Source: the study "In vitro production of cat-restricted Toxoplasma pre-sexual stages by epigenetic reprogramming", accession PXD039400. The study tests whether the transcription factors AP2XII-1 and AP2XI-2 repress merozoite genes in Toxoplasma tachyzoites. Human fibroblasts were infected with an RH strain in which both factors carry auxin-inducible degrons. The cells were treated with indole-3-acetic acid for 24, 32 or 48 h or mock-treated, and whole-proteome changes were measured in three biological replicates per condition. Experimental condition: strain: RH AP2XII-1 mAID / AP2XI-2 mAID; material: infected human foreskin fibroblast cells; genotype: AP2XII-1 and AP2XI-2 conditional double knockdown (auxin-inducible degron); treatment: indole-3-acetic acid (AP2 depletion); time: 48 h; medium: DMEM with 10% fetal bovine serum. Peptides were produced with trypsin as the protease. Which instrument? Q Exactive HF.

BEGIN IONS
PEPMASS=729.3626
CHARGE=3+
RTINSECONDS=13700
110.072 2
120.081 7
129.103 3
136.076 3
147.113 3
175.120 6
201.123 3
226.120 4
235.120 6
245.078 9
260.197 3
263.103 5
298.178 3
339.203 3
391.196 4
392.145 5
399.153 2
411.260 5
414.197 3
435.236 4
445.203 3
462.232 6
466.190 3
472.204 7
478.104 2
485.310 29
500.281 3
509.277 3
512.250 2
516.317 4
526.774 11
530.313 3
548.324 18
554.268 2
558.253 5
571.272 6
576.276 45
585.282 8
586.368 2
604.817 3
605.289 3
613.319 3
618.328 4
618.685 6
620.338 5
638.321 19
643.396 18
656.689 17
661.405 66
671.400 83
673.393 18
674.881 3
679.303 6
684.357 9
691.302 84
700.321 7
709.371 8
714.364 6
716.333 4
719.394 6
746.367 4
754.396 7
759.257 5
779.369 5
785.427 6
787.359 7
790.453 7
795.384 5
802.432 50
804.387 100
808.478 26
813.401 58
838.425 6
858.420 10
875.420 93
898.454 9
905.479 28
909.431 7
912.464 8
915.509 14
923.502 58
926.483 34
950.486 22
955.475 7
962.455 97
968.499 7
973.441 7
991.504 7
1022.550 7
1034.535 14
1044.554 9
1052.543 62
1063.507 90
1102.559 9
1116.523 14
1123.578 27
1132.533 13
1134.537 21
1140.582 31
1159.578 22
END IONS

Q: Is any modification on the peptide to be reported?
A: Modifications to report: none.

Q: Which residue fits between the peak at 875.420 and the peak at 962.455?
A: Observed difference: 87.035. Matching residue: serine (S). Residue mass: 87.032.

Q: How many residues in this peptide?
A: The peptide has 20 residues.

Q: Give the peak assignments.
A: {"110.072": "imm(H)", "120.081": "imm(F)", "175.120": "y(1)+", "201.123": "int SI", "235.120": "b(2)+", "245.078": "int DE", "263.103": "int FD", "298.178": "int PSI", "391.196": "y(3)+", "392.145": "int FDE", "411.260": "int PSIL", "414.197": "int ALDN", "435.236": "b(4)+", "445.203": "y(4)-NH3+", "462.232": "y(4)+", "526.774": "b(9)++", "530.313": "b(5)-H2O+", "548.324": "b(5)+", "576.276": "y(5)+", "643.396": "b(6)-H2O+", "661.405": "b(6)+", "691.302": "y(6)+", "787.359": "y(7)-NH3+", "790.453": "b(7)-H2O+", "804.387": "y(7)+", "808.478": "b(7)+", "875.420": "y(8)+", "898.454": "b(17)++", "905.479": "b(8)-H2O+", "923.502": "b(8)+", "962.455": "y(9)+", "1034.535": "b(9)-H2O+", "1052.543": "b(9)+", "1063.507": "y(10)+", "1116.523": "y(11)-H2O+", "1123.578": "b(10)+", "1134.537": "y(11)+"}

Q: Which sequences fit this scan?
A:
1) HPSILIFDEATSALDNASER	99%